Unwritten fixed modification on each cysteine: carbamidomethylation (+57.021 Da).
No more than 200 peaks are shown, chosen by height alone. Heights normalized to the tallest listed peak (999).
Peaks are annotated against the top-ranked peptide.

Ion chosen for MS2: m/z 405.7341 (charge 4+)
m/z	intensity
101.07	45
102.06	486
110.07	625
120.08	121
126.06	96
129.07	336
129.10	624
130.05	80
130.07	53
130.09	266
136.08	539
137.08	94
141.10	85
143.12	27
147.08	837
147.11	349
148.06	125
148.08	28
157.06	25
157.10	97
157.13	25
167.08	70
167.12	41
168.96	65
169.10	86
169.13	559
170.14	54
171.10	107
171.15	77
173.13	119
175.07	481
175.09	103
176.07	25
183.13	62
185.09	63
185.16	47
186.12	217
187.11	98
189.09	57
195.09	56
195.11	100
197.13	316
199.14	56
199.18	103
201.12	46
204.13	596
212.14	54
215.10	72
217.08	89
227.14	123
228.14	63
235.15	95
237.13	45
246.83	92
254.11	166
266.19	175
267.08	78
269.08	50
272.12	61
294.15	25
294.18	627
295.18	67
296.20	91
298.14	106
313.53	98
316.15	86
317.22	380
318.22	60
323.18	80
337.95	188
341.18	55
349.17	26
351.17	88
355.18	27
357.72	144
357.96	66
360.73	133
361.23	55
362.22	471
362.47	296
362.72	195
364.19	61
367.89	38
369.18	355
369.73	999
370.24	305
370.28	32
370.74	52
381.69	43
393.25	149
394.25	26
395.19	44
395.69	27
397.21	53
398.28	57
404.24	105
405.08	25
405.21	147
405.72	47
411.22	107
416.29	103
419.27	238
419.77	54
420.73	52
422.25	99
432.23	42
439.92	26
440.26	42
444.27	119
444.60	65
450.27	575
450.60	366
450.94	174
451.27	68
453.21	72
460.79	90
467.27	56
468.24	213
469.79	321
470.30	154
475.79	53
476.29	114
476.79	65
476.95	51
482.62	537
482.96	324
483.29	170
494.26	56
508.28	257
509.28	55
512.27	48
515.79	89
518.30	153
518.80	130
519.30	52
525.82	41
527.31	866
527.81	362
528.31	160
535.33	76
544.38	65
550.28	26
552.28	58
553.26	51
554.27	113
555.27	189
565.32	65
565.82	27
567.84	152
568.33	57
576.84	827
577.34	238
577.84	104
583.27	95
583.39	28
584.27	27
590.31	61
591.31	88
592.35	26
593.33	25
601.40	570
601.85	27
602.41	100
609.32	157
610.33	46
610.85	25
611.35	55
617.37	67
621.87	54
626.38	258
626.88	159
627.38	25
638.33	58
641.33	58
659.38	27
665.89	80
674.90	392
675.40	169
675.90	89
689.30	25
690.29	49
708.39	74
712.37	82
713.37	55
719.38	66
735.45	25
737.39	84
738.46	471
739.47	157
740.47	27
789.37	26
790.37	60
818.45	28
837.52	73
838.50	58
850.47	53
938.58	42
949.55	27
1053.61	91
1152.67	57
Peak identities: 147.11 [y1 +K], 204.13 [y2 +G], 317.22 [y3 +L], 416.29 [y4 +V], 544.38 [y5 +K], 601.40 [y6 +G], 738.46 [y7 +H], 369.73 [y7 2+], 246.83 [y7 3+], 419.27 [y8 2+ +V], 938.58 [y9 +T], 469.79 [y9 2+], 313.53 [y9 3+], 1053.61 [y10 +D], 527.31 [y10 2+], 1152.67 [y11 +V], 576.84 [y11 2+], 626.38 [y12 2+ +V], 674.90 [y13 2+ +P], 450.27 [y13 3+], 337.95 [y13 4+], 482.62 [y14 3+ +P], 362.22 [y14 4+], 175.07 [b2 +SS], 272.12 [b3 +P], 369.18 [b4 +P], 468.24 [b5 +V], 129.10 [y1-H2O], 130.09 [y1-NH3], 186.12 [y2-H2O], 187.11 [y2-NH3], 398.28 [y4-H2O], 460.79 [y9-H2O 2+], 518.30 [y10-H2O 2+], 567.84 [y11-H2O 2+], 617.37 [y12-H2O 2+], 157.06 [b2-H2O], 254.11 [b3-H2O], 351.17 [b4-H2O], 147.08 [a2], 341.18 [a4], 157.10 [internal-SP-CO], 167.08 [internal-SP-H2O], 167.12 [internal-PP-CO], 169.13 [internal-PV-CO], 171.15 [internal-VV-CO], 173.13 [internal-TV-CO], 185.09 [internal-SP], 189.09 [internal-DT-CO], 195.09 [internal-HG], 195.11 [internal-PP], 197.13 [internal-PV], 199.14 [internal-VV], 201.12 [internal-TV], 215.10 [internal-VD], 217.08 [internal-DT], 237.13 [internal-VH], 294.18 [internal-PPV], 296.20 [internal-PVV], 298.14 [internal-VDT-H2O], 316.15 [internal-VDT], 323.18 [internal-HGK], 393.25 [internal-PPVV], 411.22 [internal-PVVD], 422.25 [internal-VHGK], 453.21 [internal-DTVH], 508.28 [internal-PPVVD], 512.27 [internal-PVVDT], 609.32 [internal-PPVVDT], 110.07 [Imm-H], 148.08 [a2 13C], 170.14 [internal-PV-CO 13C], 176.07 [b2 13C], 295.18 [internal-PPV 13C], 318.22 [y3 13C], 362.47 [y14 4+ 13C], 362.72 [y14 4+ 13C2], 370.24 [y7 2+ 13C], 370.74 [y7 2+ 13C2], 394.25 [internal-PPVV 13C], 419.77 [y8 2+ 13C], 450.60 [y13 3+ 13C], 450.94 [y13 3+ 13C2], 451.27 [y13 3+ 13C3], 470.30 [y9 2+ 13C], 482.96 [y14 3+ 13C], 483.29 [y14 3+ 13C2], 509.28 [internal-PPVVD 13C], 518.80 [y10-H2O 2+ 13C], 519.30 [y10-H2O 2+ 13C2], 527.81 [y10 2+ 13C], 528.31 [y10 2+ 13C2], 568.33 [y11-H2O 2+ 13C], 577.34 [y11 2+ 13C], 577.84 [y11 2+ 13C2], 602.41 [y6 13C], 626.88 [y12 2+ 13C], 627.38 [y12 2+ 13C2], 675.40 [y13 2+ 13C], 675.90 [y13 2+ 13C2], 739.47 [y7 13C], 740.47 [y7 13C2]
Putative peptide: SSPPVVDTVHGKVLGK (0.99)
Formula: C72H122N20O22
Mass error: +1.9 ppm

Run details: The sample was sourced from Homo sapiens. MS/MS fragmentation: HCD.